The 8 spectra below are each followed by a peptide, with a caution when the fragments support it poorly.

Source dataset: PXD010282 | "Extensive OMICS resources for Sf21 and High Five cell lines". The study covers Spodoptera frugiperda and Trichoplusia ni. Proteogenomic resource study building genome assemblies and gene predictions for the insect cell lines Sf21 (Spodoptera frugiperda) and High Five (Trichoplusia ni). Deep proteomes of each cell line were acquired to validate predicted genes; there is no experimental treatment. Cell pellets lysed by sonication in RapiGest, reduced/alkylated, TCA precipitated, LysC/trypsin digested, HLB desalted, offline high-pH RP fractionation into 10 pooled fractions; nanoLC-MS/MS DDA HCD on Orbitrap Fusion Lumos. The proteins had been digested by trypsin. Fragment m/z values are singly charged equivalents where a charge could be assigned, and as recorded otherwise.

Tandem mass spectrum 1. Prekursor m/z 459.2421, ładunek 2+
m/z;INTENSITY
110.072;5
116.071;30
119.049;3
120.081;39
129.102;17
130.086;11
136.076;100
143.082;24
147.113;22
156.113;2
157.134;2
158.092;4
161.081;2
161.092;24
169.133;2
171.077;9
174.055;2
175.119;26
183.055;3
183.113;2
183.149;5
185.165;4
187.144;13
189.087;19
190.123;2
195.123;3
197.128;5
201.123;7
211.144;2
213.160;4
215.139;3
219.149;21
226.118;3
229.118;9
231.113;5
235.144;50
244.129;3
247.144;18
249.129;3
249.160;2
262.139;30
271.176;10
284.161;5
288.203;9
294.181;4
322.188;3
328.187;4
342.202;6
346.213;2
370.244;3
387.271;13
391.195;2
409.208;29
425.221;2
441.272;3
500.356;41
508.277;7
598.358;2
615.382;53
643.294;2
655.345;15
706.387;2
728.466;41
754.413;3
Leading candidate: YVFVFDK (confidence 95%)
Modifications: none | Formula: C47H64N8O11 | Calculated mass: 916.4695 Da | Error: +0.2 ppm
Peak annotations:
mz,ion
147.113,y1
262.139,y2
409.208,y3
508.277,y4
655.345,y5
754.413,y6
129.102,y1-H2O
130.086,y1-NH3
244.129,y2-H2O
391.195,y3-H2O
235.144,a2
346.213,VFV internal
120.081,Imm-F
136.076,Imm-Y

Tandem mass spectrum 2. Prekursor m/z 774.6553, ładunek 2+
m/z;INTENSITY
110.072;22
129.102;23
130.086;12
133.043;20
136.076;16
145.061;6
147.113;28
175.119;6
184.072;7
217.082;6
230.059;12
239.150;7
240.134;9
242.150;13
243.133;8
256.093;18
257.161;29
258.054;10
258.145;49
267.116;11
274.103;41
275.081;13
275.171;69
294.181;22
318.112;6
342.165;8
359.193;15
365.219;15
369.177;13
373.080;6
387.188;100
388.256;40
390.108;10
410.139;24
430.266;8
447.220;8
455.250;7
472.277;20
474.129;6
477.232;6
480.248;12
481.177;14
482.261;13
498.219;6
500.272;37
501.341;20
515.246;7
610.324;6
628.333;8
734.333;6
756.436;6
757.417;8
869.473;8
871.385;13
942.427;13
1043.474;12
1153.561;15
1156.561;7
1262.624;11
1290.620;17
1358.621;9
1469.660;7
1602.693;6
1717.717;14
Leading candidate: unassigned

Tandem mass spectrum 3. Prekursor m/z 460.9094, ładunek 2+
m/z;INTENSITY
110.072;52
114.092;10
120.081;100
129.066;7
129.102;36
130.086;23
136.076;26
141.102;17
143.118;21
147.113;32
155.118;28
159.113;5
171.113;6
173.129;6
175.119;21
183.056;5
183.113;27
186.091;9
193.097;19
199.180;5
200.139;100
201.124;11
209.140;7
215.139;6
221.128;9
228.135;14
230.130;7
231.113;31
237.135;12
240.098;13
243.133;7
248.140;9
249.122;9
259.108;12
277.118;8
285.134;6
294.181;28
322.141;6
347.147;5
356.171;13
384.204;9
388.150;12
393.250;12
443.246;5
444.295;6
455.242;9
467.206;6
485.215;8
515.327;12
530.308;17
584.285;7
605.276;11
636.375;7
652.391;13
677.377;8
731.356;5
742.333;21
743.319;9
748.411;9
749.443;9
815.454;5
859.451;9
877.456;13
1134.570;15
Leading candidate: no confident match

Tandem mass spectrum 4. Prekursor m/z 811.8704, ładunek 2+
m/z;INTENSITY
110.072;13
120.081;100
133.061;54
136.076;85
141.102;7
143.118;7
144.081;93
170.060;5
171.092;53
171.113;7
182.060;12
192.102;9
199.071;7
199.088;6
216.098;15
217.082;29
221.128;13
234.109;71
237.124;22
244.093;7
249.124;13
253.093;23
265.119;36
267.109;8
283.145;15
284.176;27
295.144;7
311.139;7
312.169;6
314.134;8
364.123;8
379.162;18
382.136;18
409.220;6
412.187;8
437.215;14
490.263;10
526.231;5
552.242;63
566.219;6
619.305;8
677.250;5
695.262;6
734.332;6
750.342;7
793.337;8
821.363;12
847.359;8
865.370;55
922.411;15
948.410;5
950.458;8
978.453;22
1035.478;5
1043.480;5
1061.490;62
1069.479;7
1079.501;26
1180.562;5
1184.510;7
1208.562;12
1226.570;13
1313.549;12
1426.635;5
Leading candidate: KDGVQETVEEGM[Oxidation]ER (confidence 55%)
Peak annotations:
mz,ion
865.370,y7
847.359,y7-H2O
948.410,y8-H2O
283.145,b3-H2O

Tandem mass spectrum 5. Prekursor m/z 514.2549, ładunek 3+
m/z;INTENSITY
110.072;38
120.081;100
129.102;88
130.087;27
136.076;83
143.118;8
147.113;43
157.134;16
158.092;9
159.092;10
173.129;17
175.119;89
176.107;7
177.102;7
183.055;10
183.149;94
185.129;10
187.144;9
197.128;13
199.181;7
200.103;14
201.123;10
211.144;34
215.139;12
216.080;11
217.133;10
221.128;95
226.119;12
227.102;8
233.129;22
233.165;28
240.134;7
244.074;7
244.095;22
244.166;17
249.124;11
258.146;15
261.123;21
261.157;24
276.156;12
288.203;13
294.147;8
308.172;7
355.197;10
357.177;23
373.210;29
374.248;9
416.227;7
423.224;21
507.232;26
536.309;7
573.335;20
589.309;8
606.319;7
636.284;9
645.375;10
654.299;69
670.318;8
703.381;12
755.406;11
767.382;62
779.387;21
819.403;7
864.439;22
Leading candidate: not identified

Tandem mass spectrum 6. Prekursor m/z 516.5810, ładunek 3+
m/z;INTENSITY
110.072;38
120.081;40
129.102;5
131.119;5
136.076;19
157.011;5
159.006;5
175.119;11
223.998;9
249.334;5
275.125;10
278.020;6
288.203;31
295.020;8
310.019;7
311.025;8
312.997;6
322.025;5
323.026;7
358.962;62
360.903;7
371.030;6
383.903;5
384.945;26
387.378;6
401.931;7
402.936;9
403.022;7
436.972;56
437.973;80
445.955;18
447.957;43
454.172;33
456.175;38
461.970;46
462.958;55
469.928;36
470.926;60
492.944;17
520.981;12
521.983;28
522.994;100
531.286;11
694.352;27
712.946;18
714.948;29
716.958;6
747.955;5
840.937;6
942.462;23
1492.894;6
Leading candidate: C[Carbamidomethyl]GKAPYEPNENLR (confidence 60%)
Peak annotations:
mz,ion
175.119,y1
288.203,y2
531.286,y4
694.352,y12(2+)
136.076,Imm-Y

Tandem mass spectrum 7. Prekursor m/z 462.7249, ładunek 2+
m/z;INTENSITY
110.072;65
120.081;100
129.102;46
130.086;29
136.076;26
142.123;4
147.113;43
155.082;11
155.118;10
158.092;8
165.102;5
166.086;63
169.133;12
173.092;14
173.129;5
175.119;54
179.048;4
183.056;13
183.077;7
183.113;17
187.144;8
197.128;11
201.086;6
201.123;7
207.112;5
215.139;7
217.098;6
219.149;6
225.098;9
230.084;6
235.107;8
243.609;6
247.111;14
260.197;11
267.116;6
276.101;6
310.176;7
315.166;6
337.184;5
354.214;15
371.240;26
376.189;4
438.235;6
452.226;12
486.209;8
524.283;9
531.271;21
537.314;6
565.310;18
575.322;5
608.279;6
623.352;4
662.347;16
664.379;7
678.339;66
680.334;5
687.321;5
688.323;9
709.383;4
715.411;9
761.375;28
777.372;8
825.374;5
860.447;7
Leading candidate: unknown

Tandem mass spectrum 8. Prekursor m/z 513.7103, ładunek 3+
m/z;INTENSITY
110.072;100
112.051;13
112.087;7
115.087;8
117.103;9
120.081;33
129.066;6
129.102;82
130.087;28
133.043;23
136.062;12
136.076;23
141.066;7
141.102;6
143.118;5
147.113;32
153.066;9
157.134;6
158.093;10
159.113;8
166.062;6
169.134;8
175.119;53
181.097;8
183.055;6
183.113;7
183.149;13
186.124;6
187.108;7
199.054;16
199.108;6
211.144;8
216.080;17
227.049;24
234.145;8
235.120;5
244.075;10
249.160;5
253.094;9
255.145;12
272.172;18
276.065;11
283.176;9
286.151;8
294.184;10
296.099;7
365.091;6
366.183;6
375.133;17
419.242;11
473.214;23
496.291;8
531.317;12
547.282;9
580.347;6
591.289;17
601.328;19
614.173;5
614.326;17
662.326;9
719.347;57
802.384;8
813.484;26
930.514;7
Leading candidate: unidentified